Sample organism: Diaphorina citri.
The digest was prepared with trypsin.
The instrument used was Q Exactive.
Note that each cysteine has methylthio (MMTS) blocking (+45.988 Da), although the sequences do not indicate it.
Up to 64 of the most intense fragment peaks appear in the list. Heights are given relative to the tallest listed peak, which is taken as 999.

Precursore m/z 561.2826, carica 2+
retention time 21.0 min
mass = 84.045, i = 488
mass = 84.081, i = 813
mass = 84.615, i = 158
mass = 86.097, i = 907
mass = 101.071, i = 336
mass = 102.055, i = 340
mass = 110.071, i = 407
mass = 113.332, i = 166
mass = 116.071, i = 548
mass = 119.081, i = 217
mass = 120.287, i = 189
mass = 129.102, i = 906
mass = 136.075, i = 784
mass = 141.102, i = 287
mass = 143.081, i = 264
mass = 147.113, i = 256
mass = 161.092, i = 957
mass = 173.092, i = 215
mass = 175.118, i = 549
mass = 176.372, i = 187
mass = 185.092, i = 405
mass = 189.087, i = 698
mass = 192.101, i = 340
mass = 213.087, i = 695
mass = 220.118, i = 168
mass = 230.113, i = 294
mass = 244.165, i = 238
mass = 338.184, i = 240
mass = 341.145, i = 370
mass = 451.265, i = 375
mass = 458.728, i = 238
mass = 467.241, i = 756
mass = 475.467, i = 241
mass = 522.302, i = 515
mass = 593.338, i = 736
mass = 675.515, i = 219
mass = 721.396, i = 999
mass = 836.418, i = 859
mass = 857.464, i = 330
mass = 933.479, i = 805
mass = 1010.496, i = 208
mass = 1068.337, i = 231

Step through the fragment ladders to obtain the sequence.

A neutral mass of 1120.551 Da follows from the precursor at m/z 561.2826 with charge 2+.

Beginning at water plus a proton (19.018), read the y ions from the C-terminus:
y1 175.118: +156.100 = R
y2 338.184: +163.066 = Y
y3 451.265: +113.081 = L/I
y4 522.302: +71.037 = A
y5 593.338: +71.036 = A
y6 721.396: +128.058 = Q
y7 836.418: +115.022 = D
y8 933.479: +97.061 = P
Last y ion to MH+: 188.08 = a gap (could be G + M, or S + T, in either order)

The steps fix <188.08>PDQAALYR, where a mass stands for residues that they leave open. Read L as L or I.

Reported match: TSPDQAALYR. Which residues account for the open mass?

- TS: calculated 188.080, observed 188.08
Total: 1120.551 Da calculated, 1120.551 Da from the precursor.

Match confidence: 0.99
Ion assignments:
721.396	y6
161.092	a2
86.097	imm L/I
836.418	y7
933.479	y8
136.075	imm Y
467.241	y8²⁺
593.338	y5
189.087	b2
213.087	int. PD
175.118	y1
522.302	y4
84.045	imm Q-NH3
185.092	int. SP
451.265	y3
341.145	int. PDQ
101.071	imm Q
143.081	int. AA
338.184	y2
458.728	y8-NH3²⁺